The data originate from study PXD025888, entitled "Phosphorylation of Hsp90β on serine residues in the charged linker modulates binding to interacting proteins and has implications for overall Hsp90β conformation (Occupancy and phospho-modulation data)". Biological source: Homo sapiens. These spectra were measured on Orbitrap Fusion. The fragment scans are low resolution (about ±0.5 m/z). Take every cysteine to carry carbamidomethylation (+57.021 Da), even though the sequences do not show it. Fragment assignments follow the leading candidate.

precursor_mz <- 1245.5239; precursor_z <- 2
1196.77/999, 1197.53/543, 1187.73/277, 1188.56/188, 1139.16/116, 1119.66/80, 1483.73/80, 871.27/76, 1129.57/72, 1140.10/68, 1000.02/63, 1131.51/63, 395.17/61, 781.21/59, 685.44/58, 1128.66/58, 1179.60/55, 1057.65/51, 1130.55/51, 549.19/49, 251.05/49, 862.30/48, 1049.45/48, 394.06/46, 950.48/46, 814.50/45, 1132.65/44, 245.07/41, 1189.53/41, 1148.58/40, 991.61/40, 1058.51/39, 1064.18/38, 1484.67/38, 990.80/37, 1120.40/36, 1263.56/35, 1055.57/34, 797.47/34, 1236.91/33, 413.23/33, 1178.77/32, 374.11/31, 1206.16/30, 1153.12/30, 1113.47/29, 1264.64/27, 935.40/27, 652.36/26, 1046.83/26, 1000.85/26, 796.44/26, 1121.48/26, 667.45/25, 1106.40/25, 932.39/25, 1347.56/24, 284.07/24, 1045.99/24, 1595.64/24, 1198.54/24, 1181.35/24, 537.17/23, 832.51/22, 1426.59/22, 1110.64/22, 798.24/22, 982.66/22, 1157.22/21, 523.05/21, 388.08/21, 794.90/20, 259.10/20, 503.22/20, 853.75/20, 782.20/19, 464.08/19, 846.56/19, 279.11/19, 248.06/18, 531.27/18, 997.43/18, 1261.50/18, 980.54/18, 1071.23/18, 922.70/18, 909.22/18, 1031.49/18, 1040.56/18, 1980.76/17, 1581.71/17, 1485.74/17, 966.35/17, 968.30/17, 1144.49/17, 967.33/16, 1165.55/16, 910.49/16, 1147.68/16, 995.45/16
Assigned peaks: 251.05: a2+, 284.07: y2+, 394.06: b3+, 395.17: y3-H2O+, 413.23: y3+, 523.05: b4+, 549.19: y4+, 652.36: b5+, 667.45: y5-H2O+, 685.44: y5+, 781.21: b6+, 782.20: b6+ isotope, 796.44: y6-H2O+, 797.47: y6-NH3+, 814.50: y6+, 935.40: y15-H3PO4++, 950.48: y7+, 1000.02: y16-H3PO4++, 1106.40: y17++, 1119.66: b18-H3PO4++, 1139.16: y18-H3PO4++, 1148.58: y9-H3PO4+, 1187.73: y18++, 1196.77: parent-H3PO4++, 1263.56: y10-H3PO4+, 1264.64: y10-H3PO4+ isotope, 1426.59: y11-H3PO4+, 1483.73: y12-H3PO4+, 1484.67: y12-H3PO4+ isotope
First choice: DYDEEEQGYDS[Phospho]EK[Label:13C(6)15N(2)]EK[Label:13C(6)15N(2)]K[Label:13C(6)15N(2)]EEK[Label:13C(6)15N(2)], probability 0.99
Mods: phosphorylation on S11, a heavy SILAC label on K13, a heavy SILAC label on K15, a heavy SILAC label on K16 and a heavy SILAC label on K19 | Species: Homo sapiens | Neutral mass: 2489.033 Da | Order not fixed by the main ion series: Q7-E12, E18-K19